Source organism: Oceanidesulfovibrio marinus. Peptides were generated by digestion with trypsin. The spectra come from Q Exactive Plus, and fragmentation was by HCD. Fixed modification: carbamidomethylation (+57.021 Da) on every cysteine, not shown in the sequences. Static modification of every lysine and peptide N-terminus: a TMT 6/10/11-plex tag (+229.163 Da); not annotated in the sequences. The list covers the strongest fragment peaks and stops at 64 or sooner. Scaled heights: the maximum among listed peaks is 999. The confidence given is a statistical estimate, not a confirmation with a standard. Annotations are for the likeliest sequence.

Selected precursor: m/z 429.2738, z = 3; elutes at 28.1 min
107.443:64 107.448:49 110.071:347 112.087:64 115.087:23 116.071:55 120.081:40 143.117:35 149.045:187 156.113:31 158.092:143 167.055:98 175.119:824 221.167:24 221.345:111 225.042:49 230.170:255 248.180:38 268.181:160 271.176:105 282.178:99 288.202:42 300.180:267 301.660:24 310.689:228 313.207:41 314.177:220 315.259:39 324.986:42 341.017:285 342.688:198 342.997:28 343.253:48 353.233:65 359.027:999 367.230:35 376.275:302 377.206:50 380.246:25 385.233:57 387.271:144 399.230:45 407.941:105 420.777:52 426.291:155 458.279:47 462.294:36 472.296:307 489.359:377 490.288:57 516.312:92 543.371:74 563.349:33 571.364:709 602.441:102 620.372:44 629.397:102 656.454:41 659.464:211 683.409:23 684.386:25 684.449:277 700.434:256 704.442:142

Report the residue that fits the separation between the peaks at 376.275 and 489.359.
Difference 113.084, in line with leucine or isoleucine (L/I) (residue mass 113.084).

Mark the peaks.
{"y(1) +K": 376.28, "y(2) +L": 489.36, "y(3) +L": 602.44, "y(4) +G": 659.46, "b(1) +M[Oxidation]": 377.21, "b(2) +L": 490.29, "b(3)(2+) +H": 314.18, "b(4)(2+) +G": 342.69, "b(5)(2+) +L": 399.23, "b(2)-CH4SO": 426.29, "b(3)-CH4SO": 563.35, "b(4)-CH4SO": 620.37, "a(2)": 462.29, "prec-CH4SO(3+)": 407.94, "H immonium": 110.07, "intact tag": 230.17}

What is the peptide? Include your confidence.
M[Oxidation]LHGLLK 0.99

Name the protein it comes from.
Rubrerythrin (E8L03_07160, A0ABX6NIU7), residues 150 to 156 (shared; other genes: 2).

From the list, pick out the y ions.
y1, y2, y3 and y4.

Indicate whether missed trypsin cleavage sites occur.
Zero missed sites.